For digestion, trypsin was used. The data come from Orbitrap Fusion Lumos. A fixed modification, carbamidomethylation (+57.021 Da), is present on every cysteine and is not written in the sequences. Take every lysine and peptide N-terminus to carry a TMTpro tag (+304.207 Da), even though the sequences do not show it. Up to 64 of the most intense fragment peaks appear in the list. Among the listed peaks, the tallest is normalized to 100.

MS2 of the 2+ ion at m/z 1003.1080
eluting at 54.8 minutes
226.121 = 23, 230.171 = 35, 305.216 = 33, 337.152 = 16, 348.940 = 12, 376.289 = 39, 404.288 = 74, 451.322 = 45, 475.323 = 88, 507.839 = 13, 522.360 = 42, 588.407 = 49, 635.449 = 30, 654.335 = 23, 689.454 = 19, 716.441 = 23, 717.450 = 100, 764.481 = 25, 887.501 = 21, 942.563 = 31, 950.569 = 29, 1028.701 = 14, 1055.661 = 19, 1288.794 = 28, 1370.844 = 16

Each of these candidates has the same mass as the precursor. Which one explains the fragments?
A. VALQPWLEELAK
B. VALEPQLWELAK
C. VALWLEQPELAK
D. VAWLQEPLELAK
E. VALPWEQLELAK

B
How many b and y ions does each candidate match? 7 for A, 10 for B, 7 for C, 6 for D and 7 for E.

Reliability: near certain
Ions assigned:
451.32  y1
522.36  y2
635.45  y3
764.48  y4
950.57  y5
404.29  b1
475.32  b2
588.41  b3
717.45  b4
942.56  b6
376.29  a1
689.45  a4
226.12  int(PQ)
305.22  tag ion